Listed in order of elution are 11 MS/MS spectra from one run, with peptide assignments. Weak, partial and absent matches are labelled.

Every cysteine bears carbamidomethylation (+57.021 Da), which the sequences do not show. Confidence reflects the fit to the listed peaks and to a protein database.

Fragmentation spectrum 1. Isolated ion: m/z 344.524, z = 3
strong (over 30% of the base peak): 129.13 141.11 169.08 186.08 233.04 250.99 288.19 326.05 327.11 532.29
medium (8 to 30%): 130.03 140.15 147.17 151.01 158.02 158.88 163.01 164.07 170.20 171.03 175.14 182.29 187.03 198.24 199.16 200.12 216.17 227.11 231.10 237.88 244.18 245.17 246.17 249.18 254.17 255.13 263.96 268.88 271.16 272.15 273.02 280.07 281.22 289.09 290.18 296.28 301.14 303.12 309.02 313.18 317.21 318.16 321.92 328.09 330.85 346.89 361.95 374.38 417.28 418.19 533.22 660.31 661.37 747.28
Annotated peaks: 169.08 (b2-NH3) | 175.14 (y1) | 186.08 (b2) | 250.99 (b5++) | 271.16 (y2-NH3) | 288.19 (y2) | 330.85 (y5++) | 374.38 (y6++) | 417.28 (y3) | 418.19 (y3 isotope) | 532.29 (y4) | 533.22 (y4 isotope) | 660.31 (y5)
Suggested sequence: ANVSKDELR (prob. 98%)

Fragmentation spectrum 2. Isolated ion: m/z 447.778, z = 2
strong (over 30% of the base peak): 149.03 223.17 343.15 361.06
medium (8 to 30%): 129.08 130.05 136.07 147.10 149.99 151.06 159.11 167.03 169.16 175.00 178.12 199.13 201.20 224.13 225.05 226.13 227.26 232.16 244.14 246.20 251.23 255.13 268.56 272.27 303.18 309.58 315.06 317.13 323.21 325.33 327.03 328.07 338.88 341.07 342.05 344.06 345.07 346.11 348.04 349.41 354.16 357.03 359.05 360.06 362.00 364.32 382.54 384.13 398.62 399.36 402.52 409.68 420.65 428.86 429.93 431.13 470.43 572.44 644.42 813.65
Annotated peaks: 129.08 (y1-H2O) | 147.10 (y1) | 223.17 (a2) | 246.20 (y2) | 251.23 (b2) | 303.18 (y3) | 364.32 (b3) | 644.42 (y6)
Suggested sequence: HIIIDGVK (prob. 65%); or something else (prob. 35%)

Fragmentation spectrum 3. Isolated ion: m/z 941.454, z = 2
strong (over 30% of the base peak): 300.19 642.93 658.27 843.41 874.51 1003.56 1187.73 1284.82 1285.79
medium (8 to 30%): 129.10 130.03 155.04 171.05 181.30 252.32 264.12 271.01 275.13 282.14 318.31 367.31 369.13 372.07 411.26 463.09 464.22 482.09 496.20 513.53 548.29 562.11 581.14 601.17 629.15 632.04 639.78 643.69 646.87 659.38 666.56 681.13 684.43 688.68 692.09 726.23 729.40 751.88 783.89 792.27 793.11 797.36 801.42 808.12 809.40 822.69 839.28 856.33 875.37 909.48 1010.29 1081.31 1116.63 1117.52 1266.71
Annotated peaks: 129.10 (y1-H2O) | 275.13 (y2) | 642.93 (y12++) | 658.27 (y6) | 684.43 (y13-H3PO4++) | 874.51 (y8) | 875.37 (y8 isotope) | 1003.56 (y9) | 1116.63 (y10) | 1187.73 (y11) | 1266.71 (y12-H2O) | 1284.82 (y12) | 1285.79 (y12 isotope)
Suggested sequence: LSSET(ph)PALESEGPQTKK (prob. 85%); or LS(ph)SETPALESEGPQTKK (prob. 10%)
The doubt is over which residue is modified.

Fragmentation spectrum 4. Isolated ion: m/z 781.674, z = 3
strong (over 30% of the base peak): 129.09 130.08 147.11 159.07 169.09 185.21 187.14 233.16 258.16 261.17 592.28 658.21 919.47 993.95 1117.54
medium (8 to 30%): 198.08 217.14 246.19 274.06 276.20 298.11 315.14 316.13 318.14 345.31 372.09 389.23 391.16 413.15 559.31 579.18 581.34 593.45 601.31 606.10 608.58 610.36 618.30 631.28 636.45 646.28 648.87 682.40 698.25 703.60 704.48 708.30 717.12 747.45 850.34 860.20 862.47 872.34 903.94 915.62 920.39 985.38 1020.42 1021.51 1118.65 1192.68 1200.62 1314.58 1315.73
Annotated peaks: 129.09 (y1-H2O) | 130.08 (y1-NH3) | 147.11 (y1) | 159.07 (a2) | 169.09 (b2-H2O) | 187.14 (b2) | 246.19 (y2) | 298.11 (b3-NH3) | 315.14 (b3) | 345.31 (y3) | 372.09 (b4) | 559.31 (y11++) | 618.30 (y6) | 747.45 (y7) | 862.47 (y8) | 919.47 (y9) | 1020.42 (y10) | 1021.51 (y10 isotope) | 1117.54 (y11) | 1118.65 (y11 isotope) | 1200.62 (y12-H3PO4)
Suggested sequence: DAQGEESTINT(ph)PTGDESGEVVK (prob. 50%); or DAQGEES(ph)TINTPTGDESGEVVK (prob. 25%); or DAQGEEST(ph)INTPTGDESGEVVK (prob. 20%)
The doubt is over which residue is modified.

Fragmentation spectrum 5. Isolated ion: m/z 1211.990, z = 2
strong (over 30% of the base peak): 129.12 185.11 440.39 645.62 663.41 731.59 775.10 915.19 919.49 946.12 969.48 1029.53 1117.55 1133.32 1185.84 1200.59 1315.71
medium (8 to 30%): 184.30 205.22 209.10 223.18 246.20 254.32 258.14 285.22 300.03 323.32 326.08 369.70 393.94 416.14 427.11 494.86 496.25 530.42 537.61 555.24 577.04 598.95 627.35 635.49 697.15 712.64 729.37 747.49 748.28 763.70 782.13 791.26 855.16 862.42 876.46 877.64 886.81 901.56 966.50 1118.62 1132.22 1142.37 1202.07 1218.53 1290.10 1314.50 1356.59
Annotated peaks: 129.12 (y1-H2O) | 246.20 (y2) | 729.37 (y7-H2O) | 747.49 (y7) | 763.70 (y14++) | 862.42 (y8) | 919.49 (y9) | 1117.55 (y11) | 1118.62 (y11 isotope) | 1200.59 (y12-H3PO4) | 1314.50 (y13-H3PO4)
Suggested sequence: DAQGEES(ph)TINT(ph)PTGDESGEVVK (prob. 40%); or DAQGEES(ph)T(ph)INTPTGDESGEVVK (prob. 35%); or DAQGEEST(ph)INT(ph)PTGDESGEVVK (prob. 15%)
The doubt is over which residue is modified.

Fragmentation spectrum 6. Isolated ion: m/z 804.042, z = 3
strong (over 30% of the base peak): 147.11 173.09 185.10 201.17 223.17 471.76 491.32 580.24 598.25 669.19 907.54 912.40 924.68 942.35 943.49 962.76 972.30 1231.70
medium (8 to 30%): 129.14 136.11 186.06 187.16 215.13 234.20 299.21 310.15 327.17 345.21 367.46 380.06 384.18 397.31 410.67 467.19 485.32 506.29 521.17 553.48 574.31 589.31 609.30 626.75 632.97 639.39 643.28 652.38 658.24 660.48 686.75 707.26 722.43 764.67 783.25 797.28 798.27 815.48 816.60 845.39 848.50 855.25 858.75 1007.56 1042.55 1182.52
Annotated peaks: 129.14 (y1-H2O) | 147.11 (y1) | 173.09 (y3++ or b4++) | 327.17 (b4-H2O or y3-H2O) | 345.21 (y3 or b4) | 384.18 (b5-H2O) | 471.76 (y9++) | 485.32 (b6-H2O) | 506.29 (y10-H3PO4++) | 643.28 (y6-NH3) | 660.48 (y6) | 783.25 (b16++ or b9-H2O) | 845.39 (y8) | 942.35 (y9) | 943.49 (y9 isotope)
Suggested sequence: SGSIGTLANANIDSS(ph)PANNSNPTK (prob. 45%); or SGSIGT(ph)LANANIDSSPANNSNPTK (prob. 20%); or S(ph)GSIGTLANANIDSSPANNSNPTK (prob. 10%); or SGS(ph)IGTLANANIDSSPANNSNPTK (prob. 10%); or something else (prob. 15%)
The doubt is over which residue is modified.

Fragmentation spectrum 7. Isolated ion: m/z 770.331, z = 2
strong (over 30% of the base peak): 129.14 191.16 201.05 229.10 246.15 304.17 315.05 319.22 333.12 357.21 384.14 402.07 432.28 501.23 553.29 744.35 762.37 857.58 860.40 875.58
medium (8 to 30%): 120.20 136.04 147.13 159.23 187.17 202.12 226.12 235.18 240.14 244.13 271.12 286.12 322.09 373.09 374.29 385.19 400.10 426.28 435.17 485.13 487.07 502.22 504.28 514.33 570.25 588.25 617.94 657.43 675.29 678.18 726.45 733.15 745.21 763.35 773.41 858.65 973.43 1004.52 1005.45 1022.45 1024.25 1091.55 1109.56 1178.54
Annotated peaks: 120.20 (imm(F)) | 129.14 (y1-H2O) | 147.13 (y1) | 229.10 (b2-NH3) | 246.15 (b2) | 319.22 (y3) | 333.12 (b3) | 432.28 (y4) | 501.23 (y5-H3PO4) | 588.25 (y6-H3PO4) | 675.29 (y7-H3PO4) | 762.37 (y8-H3PO4) | 763.35 (y8-H3PO4 isotope) | 773.41 (y7) | 860.40 (y8) | 875.58 (y9-H3PO4) | 973.43 (y9) | 1109.56 (y11-H3PO4)
Suggested sequence: MNSSFLSSSS(ph)IGDK (prob. 60%); or MNSSFLSSS(ph)SIGDK (prob. 20%); or MNSSFLSS(ph)SSIGDK (prob. 15%)
The doubt is over which residue is modified.

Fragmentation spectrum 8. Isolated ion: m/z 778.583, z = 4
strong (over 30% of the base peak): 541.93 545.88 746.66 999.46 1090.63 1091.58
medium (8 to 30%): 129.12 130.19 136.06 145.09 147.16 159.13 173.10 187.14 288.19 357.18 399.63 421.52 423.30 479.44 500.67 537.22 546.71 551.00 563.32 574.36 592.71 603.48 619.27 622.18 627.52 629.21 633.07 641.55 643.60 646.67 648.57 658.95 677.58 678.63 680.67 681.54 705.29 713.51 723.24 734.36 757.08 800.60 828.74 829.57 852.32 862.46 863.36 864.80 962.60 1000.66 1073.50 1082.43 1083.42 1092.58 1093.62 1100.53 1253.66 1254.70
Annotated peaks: 129.12 (y1-H2O) | 130.19 (y1-NH3) | 136.06 (imm(Y)) | 147.16 (y1) | 545.88 (y9++) | 551.00 (b9-H3PO4++) | 574.36 (y5) | 622.18 (b5-H3PO4) | 627.52 (y10++) | 713.51 (y12++) | 723.24 (b6-H3PO4) | 734.36 (y6) | 757.08 (y13++ or b13++) | 800.60 (y14++ or b14++) | 862.46 (y7) | 864.80 (y16++) | 962.60 (b18-H3PO4++) | 999.46 (b8-H3PO4) | 1000.66 (b8-H3PO4 isotope) | 1073.50 (y9-NH3) | 1090.63 (y9) | 1091.58 (y9 isotope) | 1100.53 (b9-H3PO4) | 1253.66 (y10) | 1254.70 (y10 isotope)
Suggested sequence: (ac)-S(ph)DEEHTFETADAGSSATYPMQCSALRK (prob. 70%); or (ac)-SDEEHT(ph)FETADAGSSATYPMQCSALRK (prob. 25%)
The doubt is over which residue is modified.

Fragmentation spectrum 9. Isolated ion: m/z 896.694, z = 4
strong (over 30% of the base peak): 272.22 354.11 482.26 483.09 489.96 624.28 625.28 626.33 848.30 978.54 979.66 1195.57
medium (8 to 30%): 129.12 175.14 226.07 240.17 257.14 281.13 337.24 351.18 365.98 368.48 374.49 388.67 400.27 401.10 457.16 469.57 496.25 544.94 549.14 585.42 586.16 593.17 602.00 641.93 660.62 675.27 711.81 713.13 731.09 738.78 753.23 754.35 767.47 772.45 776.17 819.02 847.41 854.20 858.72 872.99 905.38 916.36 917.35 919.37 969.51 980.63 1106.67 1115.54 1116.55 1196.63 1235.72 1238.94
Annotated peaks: 129.12 (a1) | 175.14 (y1) | 272.22 (y2) | 388.67 (b6++) | 400.27 (y3) | 482.26 (b4-H3PO4) | 489.96 (y8++) | 625.28 (y5) | 626.33 (y5 isotope) | 847.41 (b7) | 916.36 (b8-H2O) | 919.37 (b16++) | 978.54 (y8) | 1106.67 (y9) | 1195.57 (b10) | 1196.63 (b10 isotope)
Suggested sequence: RNT(ph)QPVASFNPSLPTFQQQQQQPQQPQQPR (prob. 80%); or something else (prob. 20%)

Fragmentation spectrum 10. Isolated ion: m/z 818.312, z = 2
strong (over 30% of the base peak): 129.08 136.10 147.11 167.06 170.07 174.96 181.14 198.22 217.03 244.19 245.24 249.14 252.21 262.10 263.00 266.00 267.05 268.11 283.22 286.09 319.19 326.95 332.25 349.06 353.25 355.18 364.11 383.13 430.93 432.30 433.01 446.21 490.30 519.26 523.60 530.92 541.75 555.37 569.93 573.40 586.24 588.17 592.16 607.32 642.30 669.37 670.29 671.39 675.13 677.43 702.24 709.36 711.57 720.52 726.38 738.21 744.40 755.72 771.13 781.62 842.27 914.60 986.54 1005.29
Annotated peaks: 129.08 (y1-H2O) | 147.11 (y1) | 262.10 (y2 or b2) | 319.19 (y3) | 349.06 (b3) | 432.30 (y4) | 519.26 (y5) | 842.27 (y8-H3PO4)
Suggested sequence: M(ox)NSSFLS(ph)SS(ph)SIGDK (prob. 20%); or M(ox)NSS(ph)FLSS(ph)SSIGDK (prob. 15%); or M(ox)NSS(ph)FLSSS(ph)SIGDK (prob. 15%); or M(ox)NSSFLS(ph)S(ph)SSIGDK (prob. 15%); or something else (prob. 35%)
The doubt is over which residue is modified.

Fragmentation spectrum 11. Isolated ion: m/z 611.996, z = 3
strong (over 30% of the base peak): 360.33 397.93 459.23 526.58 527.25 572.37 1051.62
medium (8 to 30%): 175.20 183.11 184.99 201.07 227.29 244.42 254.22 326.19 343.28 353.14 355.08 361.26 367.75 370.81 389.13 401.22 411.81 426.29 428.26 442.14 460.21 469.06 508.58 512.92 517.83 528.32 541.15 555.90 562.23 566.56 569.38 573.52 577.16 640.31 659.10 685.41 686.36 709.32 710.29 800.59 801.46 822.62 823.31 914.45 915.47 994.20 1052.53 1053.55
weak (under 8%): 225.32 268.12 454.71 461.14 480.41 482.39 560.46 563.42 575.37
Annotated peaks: 175.20 (y1) | 254.22 (b2) | 360.33 (y3) | 361.26 (y3 isotope) | 411.81 (b8-H3PO4++) | 428.26 (b4) | 459.23 (y4) | 460.21 (y4 isotope) | 517.83 (b9++) | 526.58 (b10-H3PO4++) | 527.25 (b5) | 528.32 (b5 isotope) | 572.37 (y5) | 573.52 (y5 isotope) | 575.37 (b10++) | 640.31 (b6) | 685.41 (y6) | 709.32 (b7-H3PO4) | 914.45 (y8) | 915.47 (y8 isotope) | 1051.62 (b10-H3PO4) | 1052.53 (b10-H3PO4 isotope)
Suggested sequence: RPSSVLS(ph)LNDLLVGQR (prob. 98%)

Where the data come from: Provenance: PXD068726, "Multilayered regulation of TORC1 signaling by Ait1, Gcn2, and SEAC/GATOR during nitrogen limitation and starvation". Organism(s): Saccharomyces cerevisiae. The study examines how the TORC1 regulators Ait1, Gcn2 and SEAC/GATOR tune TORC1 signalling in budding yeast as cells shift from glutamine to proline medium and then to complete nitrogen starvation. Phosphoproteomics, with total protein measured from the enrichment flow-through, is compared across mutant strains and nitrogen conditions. The protein sample was treated with trypsin for digestion. Analysis was carried out on Orbitrap Fusion Lumos. Fragment masses are of low resolution, good to about 0.5 m/z.